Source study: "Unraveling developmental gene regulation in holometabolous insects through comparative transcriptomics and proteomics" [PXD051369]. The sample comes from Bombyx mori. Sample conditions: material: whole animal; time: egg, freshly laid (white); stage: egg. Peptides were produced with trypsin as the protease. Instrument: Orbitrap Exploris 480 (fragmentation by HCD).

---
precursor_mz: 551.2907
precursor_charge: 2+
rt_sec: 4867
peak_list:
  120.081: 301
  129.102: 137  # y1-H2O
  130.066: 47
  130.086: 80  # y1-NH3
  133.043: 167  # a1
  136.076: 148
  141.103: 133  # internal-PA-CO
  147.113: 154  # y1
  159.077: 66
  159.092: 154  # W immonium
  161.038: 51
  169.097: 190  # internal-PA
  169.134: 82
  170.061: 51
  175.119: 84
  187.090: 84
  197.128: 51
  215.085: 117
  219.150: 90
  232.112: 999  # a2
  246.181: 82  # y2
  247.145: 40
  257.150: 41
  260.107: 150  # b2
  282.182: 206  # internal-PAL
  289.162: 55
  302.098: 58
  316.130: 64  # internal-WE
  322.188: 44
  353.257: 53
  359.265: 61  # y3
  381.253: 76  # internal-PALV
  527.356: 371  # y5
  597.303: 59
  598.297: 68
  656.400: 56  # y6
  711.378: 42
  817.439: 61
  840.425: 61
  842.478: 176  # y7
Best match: C(+57.02)VWEPALVK - high, 99%
Chemical formula: C51H80N12O13S
Monoisotopic mass: 1100.5689 Da
Bond coverage: 6 of 8
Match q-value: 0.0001
Protein match: T-complex protein 1 subunit eta (A0A8R2APR7)
Protein positions: 491-499
Protein's organism: Bombyx mori
Precursor neutral mass: 1100.567 Da
Order taken from the database: C1-V2, P5-A6